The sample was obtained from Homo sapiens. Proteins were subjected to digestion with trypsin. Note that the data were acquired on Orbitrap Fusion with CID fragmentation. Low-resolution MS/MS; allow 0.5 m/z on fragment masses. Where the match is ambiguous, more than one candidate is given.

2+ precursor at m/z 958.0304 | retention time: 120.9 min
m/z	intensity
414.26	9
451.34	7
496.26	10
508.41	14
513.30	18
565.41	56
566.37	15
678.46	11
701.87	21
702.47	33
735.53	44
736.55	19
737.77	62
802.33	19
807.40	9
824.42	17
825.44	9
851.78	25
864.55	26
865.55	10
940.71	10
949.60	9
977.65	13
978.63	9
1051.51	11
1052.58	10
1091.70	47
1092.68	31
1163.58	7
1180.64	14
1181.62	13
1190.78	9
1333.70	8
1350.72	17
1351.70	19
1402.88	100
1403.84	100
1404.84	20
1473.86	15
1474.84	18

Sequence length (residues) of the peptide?
The peptide has 16 residues.

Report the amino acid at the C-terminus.
Lysine (K).

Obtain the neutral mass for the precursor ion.
In daltons, 1914.046, from (m/z − 1.00728) × 2.

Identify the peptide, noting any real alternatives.
VNVEAPDVNLEGLGGK[+304.2071]
Confidence in the match: very strong, 99%
Could also be: none in contention

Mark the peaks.
  451.34 y1
  508.41 y2
  565.41 y3
  678.46 y4
  735.53 y5
  864.55 y6
  977.65 y7
  1091.70 y8
  1190.78 y9
  1402.88 y11
  701.87 y11(2+)
  1473.86 y12
  737.77 y12(2+)
  851.78 y14(2+)
  513.30 b5
  824.42 b8
  1051.51 b10
  1180.64 b11
  1350.72 b13
  496.26 b5-17
  807.40 b8-17
  1163.58 b11-17
  1333.70 b13-17
  414.26 a4
  566.37 y3 M+1
  736.55 y5 M+1
  825.44 b8 M+1
  865.55 y6 M+1
  978.63 y7 M+1
  1092.68 y8 M+1
  1181.62 b11 M+1
  1403.84 y11 M+1
  1474.84 y12 M+1

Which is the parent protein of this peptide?
Neuroblast differentiation-associated protein AHNAK (AHNAK, Q09666), residues 664 to 679.

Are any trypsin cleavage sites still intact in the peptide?
Missed sites: 0.

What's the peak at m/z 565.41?
m/z 565.41, ion y3, the last 3 residues (GGK), charge 1+.